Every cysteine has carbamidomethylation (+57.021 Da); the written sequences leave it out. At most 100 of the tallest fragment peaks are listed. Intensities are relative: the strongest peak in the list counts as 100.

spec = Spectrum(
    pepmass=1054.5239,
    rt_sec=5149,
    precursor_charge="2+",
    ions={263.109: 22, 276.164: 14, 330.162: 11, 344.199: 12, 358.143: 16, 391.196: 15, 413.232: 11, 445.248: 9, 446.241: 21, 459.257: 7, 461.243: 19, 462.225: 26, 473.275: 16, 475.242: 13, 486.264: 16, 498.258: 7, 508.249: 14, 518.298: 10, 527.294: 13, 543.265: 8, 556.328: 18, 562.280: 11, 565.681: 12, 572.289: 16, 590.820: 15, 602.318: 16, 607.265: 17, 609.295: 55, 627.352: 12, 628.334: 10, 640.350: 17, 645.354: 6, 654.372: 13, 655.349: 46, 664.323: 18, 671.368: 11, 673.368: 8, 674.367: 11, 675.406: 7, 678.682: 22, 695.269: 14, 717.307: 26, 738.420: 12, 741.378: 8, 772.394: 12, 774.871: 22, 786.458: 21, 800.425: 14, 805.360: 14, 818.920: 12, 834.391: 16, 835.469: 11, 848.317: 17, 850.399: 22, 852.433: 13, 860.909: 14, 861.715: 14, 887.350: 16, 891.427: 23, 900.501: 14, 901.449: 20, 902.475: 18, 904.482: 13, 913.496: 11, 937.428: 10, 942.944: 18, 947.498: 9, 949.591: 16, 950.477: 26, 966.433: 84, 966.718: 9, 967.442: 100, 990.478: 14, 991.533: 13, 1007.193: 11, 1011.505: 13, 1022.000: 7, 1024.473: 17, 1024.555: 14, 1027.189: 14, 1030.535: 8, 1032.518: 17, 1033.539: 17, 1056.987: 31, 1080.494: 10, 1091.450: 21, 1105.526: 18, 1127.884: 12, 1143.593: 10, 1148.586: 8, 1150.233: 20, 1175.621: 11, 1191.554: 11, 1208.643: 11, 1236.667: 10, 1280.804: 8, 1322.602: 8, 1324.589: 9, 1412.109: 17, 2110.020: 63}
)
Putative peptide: MVIESLLDQIPEMFADTR
How sure: good
Chemical formula: C92H150N22O30S2
Precursor error: +0.1 ppm
Share of listed intensity explained: 24%
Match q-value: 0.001
Neutral mass: 2107.033 Da
Peak assignments:
  276.16 y2
  344.20 b3
  391.20 y3
  462.23 y4
  609.30 y5
  655.35 b6-H2O
  673.37 b6
  786.46 b7
  966.43 y8
  967.44 y8 isotope
  1011.51 b9-H2O
  1322.60 y11

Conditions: Proteins were digested with trypsin. Acquired on timsTOF Pro.